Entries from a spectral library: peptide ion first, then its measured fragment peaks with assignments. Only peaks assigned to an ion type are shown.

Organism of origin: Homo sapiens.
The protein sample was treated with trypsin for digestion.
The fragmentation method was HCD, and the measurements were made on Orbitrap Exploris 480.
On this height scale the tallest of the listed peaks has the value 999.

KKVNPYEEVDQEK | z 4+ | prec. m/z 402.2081
129.102 436 b(2)++
130.086 203 y(1)-NH3
136.076 267 imm Y
147.113 274 y(1)
233.128 180 internal PY-CO
244.093 320 internal DQ
258.145 278 y(2)-H2O
261.123 132 internal PY
276.155 223 y(2)
386.204 181 y(3)-H2O
387.186 341 y(3)-NH3
404.214 140 y(3)
421.724 168 b(7)-NH3++
430.237 200 b(7)++
501.230 69 y(4)-H2O
502.212 102 y(4)-NH3
519.242 999 y(4)
618.310 175 y(5)
729.344 23 y(6)-H2O
730.426 98 b(6)
859.465 124 b(7)
Chance of being right: 99%